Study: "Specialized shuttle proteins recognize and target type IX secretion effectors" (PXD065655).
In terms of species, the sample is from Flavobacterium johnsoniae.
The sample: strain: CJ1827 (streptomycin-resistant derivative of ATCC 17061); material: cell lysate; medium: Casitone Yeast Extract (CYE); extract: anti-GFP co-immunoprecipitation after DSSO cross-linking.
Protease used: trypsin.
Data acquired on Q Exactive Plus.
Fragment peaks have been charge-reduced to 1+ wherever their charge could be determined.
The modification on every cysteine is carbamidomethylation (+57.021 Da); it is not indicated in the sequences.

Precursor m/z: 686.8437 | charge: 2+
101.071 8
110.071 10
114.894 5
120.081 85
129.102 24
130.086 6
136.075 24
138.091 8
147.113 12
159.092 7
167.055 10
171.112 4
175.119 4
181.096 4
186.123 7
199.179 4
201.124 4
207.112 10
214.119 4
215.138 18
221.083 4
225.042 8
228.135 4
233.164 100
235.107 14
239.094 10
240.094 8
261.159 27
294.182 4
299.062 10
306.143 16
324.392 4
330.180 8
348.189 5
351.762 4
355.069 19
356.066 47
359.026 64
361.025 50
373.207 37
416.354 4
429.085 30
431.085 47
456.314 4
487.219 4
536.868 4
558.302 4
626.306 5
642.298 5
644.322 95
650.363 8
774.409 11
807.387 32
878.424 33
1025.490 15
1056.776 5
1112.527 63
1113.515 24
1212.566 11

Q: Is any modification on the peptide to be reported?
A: Nope.

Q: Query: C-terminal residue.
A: That is lysine (K).

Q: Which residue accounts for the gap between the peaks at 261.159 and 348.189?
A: The two peaks differ by 87.030; this matches serine (S), residue mass 87.032.

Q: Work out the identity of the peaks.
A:
147.113 → y1
373.207 → y3
644.322 → y6
807.387 → y7
878.424 → y8
1025.490 → y9
1112.527 → y10
261.159 → b2
348.189 → b3
129.102 → y1-H2O
130.086 → y1-NH3
330.180 → b3-H2O
233.164 → a2
201.124 → int. IS
207.112 → int. SF-CO
235.107 → int. SF
306.143 → int. SFA
120.081 → immonium F
136.075 → immonium Y

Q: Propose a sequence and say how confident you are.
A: FISFAYPSSPEK (high, 99%)

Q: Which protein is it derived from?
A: VCBS repeat-containing protein (SAMN05444388_10894, A0A1M5RC92), residues 265 to 276.

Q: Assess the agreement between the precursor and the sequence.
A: The theoretical m/z is 686.8428, which gives an error of +1.3 ppm.

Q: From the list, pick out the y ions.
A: y1, y3, y6, y7, y8, y9 and y10.